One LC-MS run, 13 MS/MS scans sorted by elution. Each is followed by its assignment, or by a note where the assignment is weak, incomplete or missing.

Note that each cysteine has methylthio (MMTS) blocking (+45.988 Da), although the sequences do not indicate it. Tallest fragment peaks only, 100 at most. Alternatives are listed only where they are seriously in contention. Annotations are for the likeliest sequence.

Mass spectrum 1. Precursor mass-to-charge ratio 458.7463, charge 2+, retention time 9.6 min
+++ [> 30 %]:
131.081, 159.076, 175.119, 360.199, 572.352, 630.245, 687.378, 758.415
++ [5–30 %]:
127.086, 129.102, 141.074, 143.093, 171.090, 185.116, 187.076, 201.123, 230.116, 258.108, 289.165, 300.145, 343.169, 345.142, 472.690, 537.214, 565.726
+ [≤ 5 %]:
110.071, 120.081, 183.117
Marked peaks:
| m/z | ion |
|---|---|
| 175.119 | y1 +R |
| 289.165 | y2 +N |
| 360.199 | y3 +A |
| 572.352 | y5 +IV |
| 687.378 | y6 +D |
| 758.415 | y7 +A |
| 159.076 | b2 +SA |
| 230.116 | b3 +A |
| 345.142 | b4 +D |
| 343.169 | y3-NH3 |
| 131.081 | a2 |
| 258.108 | AAD internal |
Matches:
1) SAADIVANR 99%
Modified residues: none
Theoretical neutral mass: 915.4774 Da
Cleavages seen: 6 of 8
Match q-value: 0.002
Peptide ends: one end was not made by the enzyme
Order taken from the database: S1-A2, I5-V6

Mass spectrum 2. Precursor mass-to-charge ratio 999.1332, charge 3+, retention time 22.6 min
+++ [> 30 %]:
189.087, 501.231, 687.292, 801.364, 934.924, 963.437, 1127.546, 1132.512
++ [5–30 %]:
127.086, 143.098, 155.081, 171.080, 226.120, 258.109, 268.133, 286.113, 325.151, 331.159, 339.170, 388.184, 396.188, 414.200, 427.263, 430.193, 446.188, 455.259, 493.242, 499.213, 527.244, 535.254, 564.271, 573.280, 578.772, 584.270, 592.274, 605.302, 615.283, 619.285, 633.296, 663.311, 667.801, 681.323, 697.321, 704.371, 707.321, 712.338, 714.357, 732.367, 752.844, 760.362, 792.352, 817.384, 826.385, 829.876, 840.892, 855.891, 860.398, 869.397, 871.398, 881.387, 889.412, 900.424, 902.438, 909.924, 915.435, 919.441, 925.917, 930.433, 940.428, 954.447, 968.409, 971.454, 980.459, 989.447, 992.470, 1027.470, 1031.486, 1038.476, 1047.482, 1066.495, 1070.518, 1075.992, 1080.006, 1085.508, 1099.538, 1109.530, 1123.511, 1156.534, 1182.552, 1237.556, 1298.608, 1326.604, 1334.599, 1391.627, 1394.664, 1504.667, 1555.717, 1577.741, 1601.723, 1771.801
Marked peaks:
| m/z | ion |
|---|---|
| 704.371 | y6 |
| 954.447 | y17^2 |
| 430.193 | b4 |
| 801.364 | b7 +NKE |
| 1326.604 | b11 |
| 826.385 | y15-H2O^2 |
| 325.151 | b3-H2O |
| 1070.518 | b9-H2O |
Matches:
1) DLNSNKERMHTVVGTPEYCAPEVGFR 40%

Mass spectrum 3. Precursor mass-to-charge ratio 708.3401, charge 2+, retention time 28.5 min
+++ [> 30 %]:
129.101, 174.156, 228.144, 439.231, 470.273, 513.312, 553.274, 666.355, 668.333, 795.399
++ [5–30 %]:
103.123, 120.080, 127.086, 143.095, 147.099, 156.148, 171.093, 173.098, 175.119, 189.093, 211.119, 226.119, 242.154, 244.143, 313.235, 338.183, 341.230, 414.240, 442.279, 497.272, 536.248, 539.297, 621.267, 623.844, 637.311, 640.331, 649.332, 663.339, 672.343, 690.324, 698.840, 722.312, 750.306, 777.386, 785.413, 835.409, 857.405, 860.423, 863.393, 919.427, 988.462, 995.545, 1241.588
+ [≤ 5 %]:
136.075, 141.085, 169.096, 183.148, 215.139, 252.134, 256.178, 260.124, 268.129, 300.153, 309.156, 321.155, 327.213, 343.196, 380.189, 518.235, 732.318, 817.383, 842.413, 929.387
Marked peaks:
| m/z | ion |
|---|---|
| 175.119 | y1 +R |
| 338.183 | y2 +Y |
| 439.231 | y3 +T |
| 553.274 | y4 +N |
| 666.355 | y5 +I |
| 795.399 | y6 +E |
| 228.144 | b2 +AR |
| 341.230 | b3 +L |
| 470.273 | b4 +E |
| 321.155 | y2-NH3 |
| 536.248 | y4-NH3 |
| 649.332 | y5-NH3 |
| 777.386 | y6-H2O |
| 211.119 | b2-NH3 |
| 313.235 | a3 |
| 442.279 | a4 |
| 136.075 | Y immonium |
Matches:
1) ARLECEINTYR as its M+2 isotope 99%
Modified residues: only the fixed ones
Theoretical neutral mass: 1412.6541 Da
Cleavages seen: 9 of 10
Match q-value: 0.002
Order taken from the database: A1-R2

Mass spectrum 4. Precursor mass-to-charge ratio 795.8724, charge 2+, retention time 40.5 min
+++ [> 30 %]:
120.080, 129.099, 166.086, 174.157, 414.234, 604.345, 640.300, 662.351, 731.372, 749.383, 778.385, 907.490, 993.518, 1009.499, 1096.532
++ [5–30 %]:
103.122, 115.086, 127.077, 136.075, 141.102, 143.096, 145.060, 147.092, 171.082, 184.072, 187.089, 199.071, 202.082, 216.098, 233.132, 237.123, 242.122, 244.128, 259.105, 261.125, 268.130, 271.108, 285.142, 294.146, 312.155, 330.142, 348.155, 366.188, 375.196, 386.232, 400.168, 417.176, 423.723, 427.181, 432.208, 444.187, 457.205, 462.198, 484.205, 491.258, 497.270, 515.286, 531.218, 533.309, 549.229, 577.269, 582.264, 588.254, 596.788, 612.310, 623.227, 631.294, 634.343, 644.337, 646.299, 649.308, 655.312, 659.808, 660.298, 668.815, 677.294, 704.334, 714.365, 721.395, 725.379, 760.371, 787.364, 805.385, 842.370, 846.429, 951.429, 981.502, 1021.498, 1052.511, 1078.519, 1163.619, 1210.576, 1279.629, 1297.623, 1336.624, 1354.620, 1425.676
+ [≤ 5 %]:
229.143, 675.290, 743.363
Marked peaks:
| m/z | ion |
|---|---|
| 166.086 | y1 +F |
| 237.123 | y2 +A |
| 294.146 | y3 +G |
| 842.370 | y8 |
| 414.234 | b4 |
| 515.286 | b5 +T |
| 662.351 | b6 +F |
| 749.383 | b7 +S |
| 375.196 | b7^2 |
| 846.429 | b8 +P |
| 423.723 | b8^2 |
| 1009.499 | b9 +Y |
| 1096.532 | b10 +S |
| 1210.576 | b11 +N |
| 649.308 | b12^2 +S |
| 1354.620 | b13 +G |
| 1425.676 | b14 +A |
| 497.270 | b5-H2O |
| 644.337 | b6-H2O |
| 731.372 | b7-H2O |
| 366.188 | b7-H2O^2 |
| 1078.519 | b10-H2O |
| 596.788 | b11-H2O^2 |
| 640.300 | b12-H2O^2 |
| 1336.624 | b13-H2O |
| 668.815 | b13-H2O^2 |
| 704.334 | b14-H2O^2 |
| 981.502 | a9 |
| 787.364 | precursor-NH3^2 |
| 145.060 | SG internal |
| 184.072 | SN-H2O internal |
| 202.082 | SN internal |
| 216.098 | SGA internal |
| 259.105 | NSG internal |
| 261.125 | PY internal |
| 330.142 | NSGA internal |
| 348.155 | SPY internal |
| 462.198 | PYSN internal |
| 549.229 | PYSNS internal |
| 120.080 | F immonium |
| 136.075 | Y immonium |
Matches:
1) KGEVTFSPYSNSGAF 99%
Modified residues: none
Theoretical neutral mass: 1589.7362 Da
Cleavages seen: 11 of 14
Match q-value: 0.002
Peptide ends: one end was not made by the enzyme
Order taken from the database: K1-V4

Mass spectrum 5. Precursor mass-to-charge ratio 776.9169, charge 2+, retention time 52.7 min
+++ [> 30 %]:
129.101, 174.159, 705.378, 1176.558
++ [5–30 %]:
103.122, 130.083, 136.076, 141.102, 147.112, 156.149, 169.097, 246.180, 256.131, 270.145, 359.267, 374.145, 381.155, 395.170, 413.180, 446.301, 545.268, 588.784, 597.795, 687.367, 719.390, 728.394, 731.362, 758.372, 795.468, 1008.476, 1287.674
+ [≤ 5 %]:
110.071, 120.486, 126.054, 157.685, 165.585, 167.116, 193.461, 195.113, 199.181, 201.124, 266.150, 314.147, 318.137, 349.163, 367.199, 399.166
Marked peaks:
| m/z | ion |
|---|---|
| 147.112 | y1 +K |
| 246.180 | y2 +V |
| 359.267 | y3 +L |
| 446.301 | y4 +S |
| 795.468 | y7 +YSV |
| 1287.674 | y11 |
| 728.394 | y13^2 +PA |
| 195.113 | b2 +PP |
| 266.150 | b3 +A |
| 367.199 | b4 +T |
| 758.372 | b7 +YLD |
| 1008.476 | b9 +YS |
| 129.101 | y1-H2O |
| 719.390 | y13-H2O^2 |
| 1176.558 | b11-H2O |
| 167.116 | a2 |
| 270.145 | PAT internal |
| 136.076 | Y immonium |
Matches:
1) PPATYLDYSVSLVK 99%
Modified residues: none
Theoretical neutral mass: 1551.8185 Da
Cleavages seen: 10 of 13
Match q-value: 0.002
Peptide ends: one end was not made by the enzyme
Order taken from the database: Y5-D7, Y8-S9

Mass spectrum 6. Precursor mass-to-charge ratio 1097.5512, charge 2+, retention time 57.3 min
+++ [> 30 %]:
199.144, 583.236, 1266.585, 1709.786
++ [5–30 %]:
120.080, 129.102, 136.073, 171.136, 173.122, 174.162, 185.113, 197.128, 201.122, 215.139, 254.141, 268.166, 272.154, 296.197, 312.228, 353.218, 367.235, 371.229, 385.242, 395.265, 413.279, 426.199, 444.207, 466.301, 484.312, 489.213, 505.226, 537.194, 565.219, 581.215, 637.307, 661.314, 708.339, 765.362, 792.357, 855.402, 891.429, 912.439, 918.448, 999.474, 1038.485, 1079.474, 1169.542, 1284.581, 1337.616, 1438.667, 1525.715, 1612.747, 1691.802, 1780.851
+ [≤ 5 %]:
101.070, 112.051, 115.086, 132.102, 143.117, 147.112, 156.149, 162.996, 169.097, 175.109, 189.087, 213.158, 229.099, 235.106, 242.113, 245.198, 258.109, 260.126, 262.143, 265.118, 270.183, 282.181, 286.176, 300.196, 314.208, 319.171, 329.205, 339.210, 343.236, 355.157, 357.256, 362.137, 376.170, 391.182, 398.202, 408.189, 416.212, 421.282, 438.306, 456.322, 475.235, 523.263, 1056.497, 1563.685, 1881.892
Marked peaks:
| m/z | ion |
|---|---|
| 147.112 | y1 +K |
| 262.143 | y2 +D |
| 391.182 | y3 +E |
| 505.226 | y4 +N |
| 661.314 | y6 +GV |
| 792.357 | y7 +M |
| 891.429 | y8 +V |
| 1038.485 | y9 +F |
| 1169.542 | y10 +M |
| 1266.585 | y11 +P |
| 1337.616 | y12 +A |
| 1438.667 | y13 +T |
| 1525.715 | y14 +S |
| 1612.747 | y15 +S |
| 1709.786 | y16 +P |
| 855.402 | y16^2 |
| 1780.851 | y17 +A |
| 1881.892 | y18 +T |
| 199.144 | b2 +VV |
| 312.228 | b3 +I |
| 413.279 | b4 +T |
| 484.312 | b5 +A |
| 129.102 | y1-H2O |
| 1691.802 | y16-H2O |
| 395.265 | b4-H2O |
| 466.301 | b5-H2O |
| 456.322 | a5 |
| 169.097 | AP internal |
| 189.087 | ST internal |
| 197.128 | IT-H2O internal |
| 213.158 | VI internal |
| 215.139 | IT internal |
| 229.099 | PM internal |
| 242.113 | STA-H2O internal |
| 260.126 | STA internal |
| 268.166 | ITA-H2O internal |
| 286.176 | ITA internal |
| 296.197 | VIT-H2O internal |
| 314.208 | VIT internal |
| 376.170 | PMF internal |
| 385.242 | VITA internal |
| 444.207 | PSSTA internal |
| 475.235 | PMFV internal |
| 120.080 | F immonium |
Matches:
1) VVITAPSSTAPMFVMGVNEDK as its M+1 isotope 99%
Modified residues: none
Theoretical neutral mass: 2192.0857 Da
Cleavages seen: 18 of 20
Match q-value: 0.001
Order taken from the database: G16-V17

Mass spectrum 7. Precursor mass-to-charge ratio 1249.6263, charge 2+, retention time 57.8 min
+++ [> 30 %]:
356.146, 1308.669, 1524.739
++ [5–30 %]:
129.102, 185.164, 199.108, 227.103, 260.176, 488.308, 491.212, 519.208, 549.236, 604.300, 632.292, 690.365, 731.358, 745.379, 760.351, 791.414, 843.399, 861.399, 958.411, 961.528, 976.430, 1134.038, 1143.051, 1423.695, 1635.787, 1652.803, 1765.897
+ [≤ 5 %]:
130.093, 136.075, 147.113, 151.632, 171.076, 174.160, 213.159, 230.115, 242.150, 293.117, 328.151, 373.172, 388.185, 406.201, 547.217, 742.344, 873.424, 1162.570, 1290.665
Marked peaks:
| m/z | ion |
|---|---|
| 147.113 | y1 +K |
| 488.308 | y4 +EVL |
| 690.365 | y6 +SD |
| 791.414 | y7 +T |
| 961.528 | y9 +GL |
| 1308.669 | y12 +PSY |
| 1423.695 | y13 +D |
| 1524.739 | y14 +T |
| 1652.803 | y15 +Q |
| 1765.897 | y16 +L |
| 213.159 | b2 +LV |
| 731.358 | b6 |
| 129.102 | y1-H2O |
| 1290.665 | y12-H2O |
| 1635.787 | y15-NH3 |
| 1134.038 | y20-NH3^2 |
| 185.164 | a2 |
| 199.108 | PE-CO internal |
| 227.103 | PE internal |
| 230.115 | QT internal |
| 242.150 | LQ internal |
| 356.146 | PEE internal |
| 519.208 | PEEY internal |
| 632.292 | PEEYL internal |
| 760.351 | PEEYLQ internal |
| 136.075 | Y immonium |
Matches:
1) LVPEEYLQTDPSYGLTSDEVLK as its M+2 isotope 99%
Modified residues: none
Theoretical neutral mass: 2495.2319 Da
Cleavages seen: 11 of 21
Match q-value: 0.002
Order taken from the database: L1-V2, P3-Y6, P11-Y13, G14-L15, S17-D18, E19-L21

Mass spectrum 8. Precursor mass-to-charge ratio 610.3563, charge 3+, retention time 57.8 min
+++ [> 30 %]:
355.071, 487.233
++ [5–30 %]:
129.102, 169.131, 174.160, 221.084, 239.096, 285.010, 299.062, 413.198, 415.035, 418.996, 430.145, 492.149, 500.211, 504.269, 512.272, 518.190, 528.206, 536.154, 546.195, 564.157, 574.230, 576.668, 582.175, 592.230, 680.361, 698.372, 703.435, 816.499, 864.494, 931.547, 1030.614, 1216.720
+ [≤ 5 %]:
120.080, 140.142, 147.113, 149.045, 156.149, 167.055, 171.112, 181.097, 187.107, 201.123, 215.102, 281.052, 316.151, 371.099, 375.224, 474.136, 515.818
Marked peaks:
| m/z | ion |
|---|---|
| 147.113 | y1 +K |
| 375.224 | y3 +LD |
| 703.435 | y6 +TVK |
| 931.547 | y8 +DL |
| 1030.614 | y9 +V |
| 1216.720 | y11 +SV |
| 864.494 | y16^2 |
| 576.668 | y16^3 |
| 512.272 | b5 |
| 698.372 | b7 +VS |
| 129.102 | y1-H2O |
| 680.361 | b7-H2O |
| 169.131 | a2 |
Matches:
1) VPTVDVSVVDLTVKLDK as its M+2 isotope 99%
Modified residues: none
Theoretical neutral mass: 1826.0401 Da
Cleavages seen: 9 of 16
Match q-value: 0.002
Order taken from the database: P2-D5, D10-L11, T12-K14, L15-D16

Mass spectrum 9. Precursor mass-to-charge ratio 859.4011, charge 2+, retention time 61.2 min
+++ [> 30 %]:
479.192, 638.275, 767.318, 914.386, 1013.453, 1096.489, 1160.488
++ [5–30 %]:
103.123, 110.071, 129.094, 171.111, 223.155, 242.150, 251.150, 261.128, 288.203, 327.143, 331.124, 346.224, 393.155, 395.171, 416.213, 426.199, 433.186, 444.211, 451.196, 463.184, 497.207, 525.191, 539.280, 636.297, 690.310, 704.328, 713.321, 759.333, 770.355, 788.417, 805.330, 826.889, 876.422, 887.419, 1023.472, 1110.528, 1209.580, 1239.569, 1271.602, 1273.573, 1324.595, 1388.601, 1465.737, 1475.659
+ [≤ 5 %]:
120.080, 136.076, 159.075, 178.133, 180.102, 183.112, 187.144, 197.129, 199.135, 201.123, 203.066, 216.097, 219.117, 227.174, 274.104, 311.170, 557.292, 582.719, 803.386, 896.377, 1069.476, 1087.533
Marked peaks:
| m/z | ion |
|---|---|
| 525.191 | y4 |
| 638.275 | y5 +I |
| 767.318 | y6 +E |
| 914.386 | y7 +F |
| 1013.453 | y8 +V |
| 1160.488 | y9 +M[Oxidation] |
| 1273.573 | y10 +I |
| 1388.601 | y11 +D |
| 171.111 | b2 +LG |
| 242.150 | b3 +A |
| 444.211 | b5 +SD |
| 557.292 | b6 +I |
| 704.328 | b7 +M[Oxidation] |
| 896.377 | y7-H2O |
| 1096.489 | y9-CH4SO |
| 1209.580 | y10-CH4SO |
| 1324.595 | y11-CH4SO |
| 311.170 | b4-H2O |
| 426.199 | b5-H2O |
| 539.280 | b6-H2O |
| 416.213 | a5 |
| 826.889 | precursor-CH4SO^2 |
| 159.075 | AS internal |
| 183.112 | IS-H2O internal |
| 201.123 | IS internal |
| 203.066 | SD internal |
| 216.097 | GAS internal |
| 261.128 | IM[Oxidation] internal |
| 274.104 | ASD internal |
| 331.124 | GASD internal |
| 463.184 | SDIM[Oxidation] internal |
| 120.080 | F immonium |
Matches:
1) LGASDIM[Oxidation]VFEISNCR as its M+1 isotope 90%
Modified residues: oxidation on M7
Theoretical neutral mass: 1715.7681 Da
Cleavages seen: 10 of 14
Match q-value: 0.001
Order taken from the database: L1-G2, S12-R15

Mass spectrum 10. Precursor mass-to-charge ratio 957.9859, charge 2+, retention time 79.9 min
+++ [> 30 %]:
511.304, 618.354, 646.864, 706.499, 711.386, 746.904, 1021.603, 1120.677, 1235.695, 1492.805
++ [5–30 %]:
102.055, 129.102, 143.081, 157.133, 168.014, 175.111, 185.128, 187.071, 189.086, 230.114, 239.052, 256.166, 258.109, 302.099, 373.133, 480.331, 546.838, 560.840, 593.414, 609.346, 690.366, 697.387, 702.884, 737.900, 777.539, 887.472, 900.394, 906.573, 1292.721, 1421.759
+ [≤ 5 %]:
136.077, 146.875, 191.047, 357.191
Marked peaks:
| m/z | ion |
|---|---|
| 168.014 | y1 +C |
| 239.052 | y2 +A |
| 480.331 | b4 |
| 593.414 | b5 +I |
| 706.499 | b6 +I |
| 777.539 | b7 +A |
| 906.573 | b8 +E |
| 1021.603 | b9 +D |
| 511.304 | b9^2 |
| 1120.677 | b10 +V |
| 560.840 | b10^2 |
| 1235.695 | b11 +D |
| 618.354 | b11^2 |
| 1292.721 | b12 +G |
| 646.864 | b12^2 |
| 1421.759 | b13 +E |
| 711.386 | b13^2 |
| 1492.805 | b14 +A |
| 746.904 | b14^2 |
| 609.346 | b11-H2O^2 |
| 737.900 | b14-H2O^2 |
| 143.081 | AA internal |
| 157.133 | IA-CO internal |
| 185.128 | IA internal |
| 187.071 | GE internal |
| 256.166 | ALA internal |
| 258.109 | GEA internal |
| 302.099 | DGE internal |
| 373.133 | DGEA internal |
| 102.055 | E immonium |
Matches:
1) RPLLIIAEDVDGEALAAC 99%
Modified residues: only the fixed ones
Theoretical neutral mass: 1913.9591 Da
Cleavages seen: 13 of 17
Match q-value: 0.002
Peptide ends: one end was not made by the enzyme
Order taken from the database: R1-L4, L15-A16

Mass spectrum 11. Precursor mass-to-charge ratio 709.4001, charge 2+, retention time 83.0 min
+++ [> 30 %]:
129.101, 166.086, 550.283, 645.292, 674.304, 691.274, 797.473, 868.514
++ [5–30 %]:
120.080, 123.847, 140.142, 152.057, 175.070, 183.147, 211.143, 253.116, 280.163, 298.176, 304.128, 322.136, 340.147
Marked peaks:
| m/z | ion |
|---|---|
| 166.086 | y1 +F |
| 253.116 | y2 +S |
| 340.147 | y3 +S |
| 550.283 | y5 +PL |
| 797.473 | b7 |
| 868.514 | b8 +A |
| 322.136 | y3-H2O |
| 175.070 | SS internal |
| 183.147 | PL-CO internal |
| 211.143 | PL internal |
| 280.163 | PLS-H2O internal |
| 298.176 | PLS internal |
| 120.080 | F immonium |
Matches:
1) KIDIDVLAPLSSF 90%
Modified residues: none
Theoretical neutral mass: 1416.7864 Da
Cleavages seen: 5 of 12
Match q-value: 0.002
Peptide ends: one end was not made by the enzyme
Order taken from the database: K1-L7, P9-L10

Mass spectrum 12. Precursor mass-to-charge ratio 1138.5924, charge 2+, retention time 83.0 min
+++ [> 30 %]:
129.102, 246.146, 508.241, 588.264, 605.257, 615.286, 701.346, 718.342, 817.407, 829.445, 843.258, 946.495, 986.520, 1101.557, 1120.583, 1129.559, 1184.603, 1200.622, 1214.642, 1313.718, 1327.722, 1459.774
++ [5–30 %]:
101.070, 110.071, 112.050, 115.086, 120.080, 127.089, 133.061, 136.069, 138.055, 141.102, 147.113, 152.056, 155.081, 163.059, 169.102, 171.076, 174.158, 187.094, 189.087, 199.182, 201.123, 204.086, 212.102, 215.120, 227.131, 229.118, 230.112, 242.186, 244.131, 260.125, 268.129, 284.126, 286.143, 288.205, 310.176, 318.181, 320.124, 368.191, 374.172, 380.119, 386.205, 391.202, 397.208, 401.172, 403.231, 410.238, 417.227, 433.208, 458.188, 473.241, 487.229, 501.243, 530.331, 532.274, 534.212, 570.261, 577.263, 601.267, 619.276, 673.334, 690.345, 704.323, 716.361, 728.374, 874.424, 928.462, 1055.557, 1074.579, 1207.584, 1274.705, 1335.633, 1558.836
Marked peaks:
| m/z | ion |
|---|---|
| 133.061 | y1 +N |
| 246.146 | y2 +I |
| 946.495 | y8 |
| 1074.579 | y9 +K |
| 1274.705 | y11 +SL |
| 1459.774 | y14 +GGA |
| 1558.836 | y15 +V |
| 286.143 | b3 +ADV |
| 401.172 | b4 +D |
| 458.188 | b5 +G |
| 605.257 | b6 +F |
| 718.342 | b7 +L |
| 817.407 | b8 +V |
| 874.424 | b9 +G |
| 229.118 | y2-NH3 |
| 928.462 | y8-H2O |
| 1327.722 | y12-H2O |
| 268.129 | b3-H2O |
| 1184.603 | b13-H2O |
| 577.263 | a6 |
| 690.345 | a7 |
| 318.181 | GFL internal |
| 320.124 | DGF internal |
| 374.172 | PEF internal |
| 433.208 | DGFL internal |
| 473.241 | PEFV internal |
| 588.264 | PEFVD internal |
| 701.346 | PEFVDI internal |
| 120.080 | F immonium |
Matches:
1) ADVDGFLVGGASLKPEFVDIIN 99%
Modified residues: none
Theoretical neutral mass: 2275.1736 Da
Cleavages seen: 12 of 21
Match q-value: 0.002
Peptide ends: one end was not made by the enzyme
Order taken from the database: A1-V3, G10-A11, S12-L13, P15-I20

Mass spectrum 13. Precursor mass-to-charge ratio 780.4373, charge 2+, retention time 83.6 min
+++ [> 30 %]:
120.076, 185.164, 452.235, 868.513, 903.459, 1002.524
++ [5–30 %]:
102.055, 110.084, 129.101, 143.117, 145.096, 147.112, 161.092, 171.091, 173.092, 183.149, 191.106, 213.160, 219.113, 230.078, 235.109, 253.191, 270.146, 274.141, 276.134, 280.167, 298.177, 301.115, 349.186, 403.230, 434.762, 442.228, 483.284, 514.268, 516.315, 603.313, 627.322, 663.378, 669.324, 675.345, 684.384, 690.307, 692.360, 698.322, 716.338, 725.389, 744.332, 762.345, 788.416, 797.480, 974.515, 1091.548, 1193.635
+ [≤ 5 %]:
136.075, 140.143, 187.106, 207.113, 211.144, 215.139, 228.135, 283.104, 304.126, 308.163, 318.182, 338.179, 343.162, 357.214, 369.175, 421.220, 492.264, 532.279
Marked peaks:
| m/z | ion |
|---|---|
| 161.092 | y2 +AA |
| 308.163 | y3 +F |
| 692.360 | y7 |
| 357.214 | b3 +KID |
| 684.384 | b6 +IDV |
| 797.480 | b7 +L |
| 868.513 | b8 +A |
| 434.762 | b8^2 |
| 483.284 | b9^2 +P |
| 280.167 | PLS-H2O internal |
| 298.177 | PLS internal |
| 532.279 | PLSSF internal |
| 603.313 | PLSSFA internal |
Matches:
1) KIDIDVLAPLSSFAA 99%
Modified residues: none
Theoretical neutral mass: 1558.8607 Da
Cleavages seen: 7 of 14
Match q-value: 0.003
Peptide ends: one end was not made by the enzyme
Order taken from the database: K1-D3, I4-V6, L10-S12

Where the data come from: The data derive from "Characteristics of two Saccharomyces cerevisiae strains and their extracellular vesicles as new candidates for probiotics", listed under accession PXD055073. The sample comes from Saccharomyces cerevisiae. The study compares the probiotic properties of two Saccharomyces cerevisiae strains with a commercial probiotic yeast (S. boulardii) and characterises their extracellular vesicles. The vesicles were isolated by multistep filtration and their protein cargo was profiled by LC-MS/MS to find extracellular vesicle marker proteins. The peptides result from digestion with trypsin. Instrument for these spectra: Q Exactive.